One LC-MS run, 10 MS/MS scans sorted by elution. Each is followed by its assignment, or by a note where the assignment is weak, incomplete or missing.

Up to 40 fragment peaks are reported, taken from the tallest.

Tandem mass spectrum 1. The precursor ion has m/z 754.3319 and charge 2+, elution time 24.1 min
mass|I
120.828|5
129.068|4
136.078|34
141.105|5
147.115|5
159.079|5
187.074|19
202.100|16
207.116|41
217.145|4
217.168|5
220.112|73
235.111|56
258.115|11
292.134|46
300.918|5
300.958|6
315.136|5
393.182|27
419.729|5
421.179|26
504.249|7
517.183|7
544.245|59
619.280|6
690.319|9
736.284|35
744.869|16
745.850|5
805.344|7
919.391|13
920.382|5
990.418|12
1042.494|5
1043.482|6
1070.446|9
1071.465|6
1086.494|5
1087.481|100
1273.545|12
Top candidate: YAGEPANDAN[Deamidated]NNEK - strong, 90%
Peak labels: y10 1087.481, y10++ 544.245, b2 235.111, b3 292.134, a2 207.116, immonium Y 136.078, a4 393.182, b4 421.179, internal GE 187.074, y8 919.391, y9 990.418, y12 1273.545, y6 690.319, y10-NH3 1070.446, y4 504.249, y7 805.344, y5 619.280, internal GE-CO 159.079, y1 147.115, internal AG 129.068

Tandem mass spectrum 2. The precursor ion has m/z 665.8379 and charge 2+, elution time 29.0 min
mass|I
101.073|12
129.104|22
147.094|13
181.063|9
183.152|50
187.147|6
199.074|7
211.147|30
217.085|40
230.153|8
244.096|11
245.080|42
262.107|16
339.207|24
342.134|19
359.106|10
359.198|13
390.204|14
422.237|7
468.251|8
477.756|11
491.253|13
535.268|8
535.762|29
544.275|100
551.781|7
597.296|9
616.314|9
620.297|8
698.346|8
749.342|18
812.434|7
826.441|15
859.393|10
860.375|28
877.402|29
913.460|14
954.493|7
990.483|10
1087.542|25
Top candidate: LDKEGNDVTPDK - weak, 50%; alternatively something unlisted - weak, 50%
Peak labels: b3-H2O 339.207, y3 359.198, b4-H2O 468.251, b10++ 535.268, y10++ 551.781

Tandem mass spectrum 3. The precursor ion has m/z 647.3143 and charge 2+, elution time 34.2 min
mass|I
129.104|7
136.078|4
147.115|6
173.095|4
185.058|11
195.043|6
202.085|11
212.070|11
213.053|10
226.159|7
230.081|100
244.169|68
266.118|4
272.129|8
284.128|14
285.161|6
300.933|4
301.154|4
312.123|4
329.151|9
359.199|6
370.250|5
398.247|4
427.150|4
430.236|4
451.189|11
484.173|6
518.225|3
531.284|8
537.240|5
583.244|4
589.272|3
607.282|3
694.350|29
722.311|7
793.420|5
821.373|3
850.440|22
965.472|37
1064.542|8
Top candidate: NN[Deamidated]VDGVYTADPK - strong, 90%; alternatively N[Deamidated]NVDGVYTADPK - very weak, 10%
Peak labels (best match): b2 230.081, y2 244.169, y9 965.472, y6 694.350, y8 850.440, internal ADP 284.128, a2 202.085, internal YTAD 451.189, b2-H2O 212.070, b2-NH3 213.053, b3 329.151, y10 1064.542, internal VDG 272.129, y5 531.284, y1-H2O 129.104, y2-H2O 226.159, b5-NH3 484.173, y1 147.115, y3 359.199, y7 793.420, b4-NH3 427.150, b3-NH3 312.123, y4 430.236, immonium Y 136.078, a3 301.154, b6-NH3 583.244, internal TA 173.095

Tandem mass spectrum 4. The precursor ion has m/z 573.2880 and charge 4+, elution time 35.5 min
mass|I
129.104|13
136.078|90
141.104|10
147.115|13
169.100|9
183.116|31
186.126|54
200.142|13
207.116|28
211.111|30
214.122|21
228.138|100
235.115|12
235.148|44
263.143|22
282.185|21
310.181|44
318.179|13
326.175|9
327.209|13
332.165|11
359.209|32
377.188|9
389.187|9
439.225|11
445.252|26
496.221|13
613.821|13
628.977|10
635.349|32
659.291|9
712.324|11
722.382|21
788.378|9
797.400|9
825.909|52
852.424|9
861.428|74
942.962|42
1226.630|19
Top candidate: unknown

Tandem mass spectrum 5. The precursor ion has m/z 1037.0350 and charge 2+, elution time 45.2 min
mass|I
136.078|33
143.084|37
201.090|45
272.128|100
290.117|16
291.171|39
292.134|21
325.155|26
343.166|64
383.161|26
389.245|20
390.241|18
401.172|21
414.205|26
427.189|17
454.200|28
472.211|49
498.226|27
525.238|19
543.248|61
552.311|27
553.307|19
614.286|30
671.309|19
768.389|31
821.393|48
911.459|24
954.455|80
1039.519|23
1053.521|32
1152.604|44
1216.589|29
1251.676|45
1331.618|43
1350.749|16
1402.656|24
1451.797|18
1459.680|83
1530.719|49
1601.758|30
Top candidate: GSYQGQTVVLQTQEYVGSK picked at isotope +1 - very strong, 99%
Peak labels: b8 821.393, y11 1251.676, y10 1152.604, y3 291.171, immonium Y 136.078, y8 911.459, y9 1039.519, y5 553.307, y4 390.241, y13 1451.797, b3-H2O 290.117, y12 1350.749

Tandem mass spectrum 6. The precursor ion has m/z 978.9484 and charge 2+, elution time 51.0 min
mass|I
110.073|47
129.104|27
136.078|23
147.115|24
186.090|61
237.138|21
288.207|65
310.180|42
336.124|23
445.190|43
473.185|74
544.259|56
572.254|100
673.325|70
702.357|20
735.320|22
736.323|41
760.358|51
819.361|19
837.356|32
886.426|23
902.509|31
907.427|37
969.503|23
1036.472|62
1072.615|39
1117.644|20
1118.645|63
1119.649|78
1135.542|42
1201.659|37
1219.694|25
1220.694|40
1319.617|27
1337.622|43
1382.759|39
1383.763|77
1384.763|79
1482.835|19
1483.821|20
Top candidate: GQYGDVW[Oxidation]VEFSPNEEGK - strong, 90%
Peak labels: y6 673.325, y9 1036.472, b2 186.090, y7 760.358, y11 1337.622, y10 1135.542, y8 907.427, y11-H2O 1319.617, y1-H2O 129.104, y1 147.115, internal YGD 336.124, immonium Y 136.078

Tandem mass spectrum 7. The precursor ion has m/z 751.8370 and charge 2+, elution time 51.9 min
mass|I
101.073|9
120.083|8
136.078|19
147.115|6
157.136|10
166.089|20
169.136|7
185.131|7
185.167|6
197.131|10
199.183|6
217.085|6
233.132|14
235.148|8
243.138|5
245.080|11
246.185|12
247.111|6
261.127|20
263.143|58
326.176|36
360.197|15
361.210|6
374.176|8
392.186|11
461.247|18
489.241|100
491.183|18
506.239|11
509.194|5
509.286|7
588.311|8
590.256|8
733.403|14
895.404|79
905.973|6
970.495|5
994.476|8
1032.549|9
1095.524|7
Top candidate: N[Deamidated]EYTVPFVC[Carbamidomethyl]GC[Carbamidomethyl]R - moderate, 80%; alternatively something unlisted - very weak, 20%
Peak labels: y7 895.404, immonium Y 136.078, b4-H2O 491.183, internal YTVP 461.247, b2 245.080, b5-H2O 590.256, y8 994.476, immonium F 120.083, y9 1095.524, a2 217.085, b4 509.194

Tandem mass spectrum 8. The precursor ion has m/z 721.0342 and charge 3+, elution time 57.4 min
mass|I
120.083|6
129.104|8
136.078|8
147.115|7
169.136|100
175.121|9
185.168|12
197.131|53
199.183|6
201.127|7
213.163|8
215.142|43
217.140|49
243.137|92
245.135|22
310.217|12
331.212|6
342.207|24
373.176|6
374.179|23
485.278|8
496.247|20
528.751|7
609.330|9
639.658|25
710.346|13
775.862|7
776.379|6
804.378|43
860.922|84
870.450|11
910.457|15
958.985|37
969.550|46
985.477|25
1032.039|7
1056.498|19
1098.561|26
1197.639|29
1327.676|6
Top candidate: LMPVLGMYTVH[Carbamidomethyl]SWEEGVR - weak, 55%; alternatively LMPVLGMYTVHSWE[Carbamidomethyl]EGVR - very weak, 5%; alternatively LMPVLGMYTVHSWEE[Carbamidomethyl]GVR - very weak, 5%; alternatively something unlisted - very weak, 35%
Peak labels (best match): y14++ 860.922, a2 217.140, y13++ 804.378, y16++ 958.985, y16+++ 639.658, b2 245.135, y8 1056.498, y15++ 910.457, y11++ 710.346, internal PVL 310.217, y1 175.121, immonium Y 136.078, y8++ 528.751, y12++ 775.862, y3 331.212

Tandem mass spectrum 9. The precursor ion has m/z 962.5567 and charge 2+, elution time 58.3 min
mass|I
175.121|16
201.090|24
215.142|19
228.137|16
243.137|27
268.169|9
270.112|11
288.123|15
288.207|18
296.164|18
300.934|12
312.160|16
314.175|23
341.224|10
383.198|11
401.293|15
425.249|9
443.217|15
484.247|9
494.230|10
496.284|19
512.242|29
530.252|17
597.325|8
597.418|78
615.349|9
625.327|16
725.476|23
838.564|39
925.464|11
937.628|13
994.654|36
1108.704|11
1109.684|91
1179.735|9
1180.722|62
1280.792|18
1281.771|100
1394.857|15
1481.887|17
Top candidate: ELAESITAN[Deamidated]GVLQPVILR - very strong, 99%
Peak labels: y12 1281.771, y10 1109.684, y5 597.418, y11 1180.722, y7 838.564, y9 994.654, b5-H2O 512.242, b2 243.137, internal AE 201.090, y6 725.476, b3 314.175, a2 215.142, y2 288.207, b3-H2O 296.164, b5 530.252, y14 1481.887, y1 175.121, b6-H2O 625.327, y13 1394.857, b4 443.217, y3 401.293, internal AES 288.123, y8 937.628, internal AES-H2O 270.112, internal VLQ 341.224

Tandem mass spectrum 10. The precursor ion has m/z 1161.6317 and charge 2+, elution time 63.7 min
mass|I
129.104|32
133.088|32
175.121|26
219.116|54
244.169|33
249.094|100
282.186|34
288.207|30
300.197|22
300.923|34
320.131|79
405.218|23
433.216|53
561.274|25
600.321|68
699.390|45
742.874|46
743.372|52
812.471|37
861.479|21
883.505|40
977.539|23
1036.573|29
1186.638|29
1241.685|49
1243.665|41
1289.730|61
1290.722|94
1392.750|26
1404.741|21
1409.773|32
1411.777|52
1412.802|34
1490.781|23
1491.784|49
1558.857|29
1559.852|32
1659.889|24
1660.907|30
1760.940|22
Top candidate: M[Oxidation]TALQTTFGINMLALVNNQPK picked at isotope +1 - strong, 90%
Peak labels: b2 249.094, b3 320.131, y5 600.321, b4 433.216, y13 1411.777, y11 1241.685, y6 699.390, y8 883.505, y7 812.471, y2 244.169, y14 isotope 1559.852, y1-H2O 129.104, y14 1558.857, b5 561.274, y15 1659.889, a4 405.218, y16 1760.940

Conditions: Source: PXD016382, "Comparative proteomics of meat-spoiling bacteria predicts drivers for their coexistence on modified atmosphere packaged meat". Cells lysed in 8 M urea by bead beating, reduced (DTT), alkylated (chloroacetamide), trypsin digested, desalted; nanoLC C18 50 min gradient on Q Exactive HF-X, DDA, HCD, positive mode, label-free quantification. The sample: material: bacterial cells; medium: meat simulation medium; time: exponential growth phase. The proteins had been digested by trypsin. Peptides were fragmented with HCD and the spectra were recorded on Q Exactive HF-X.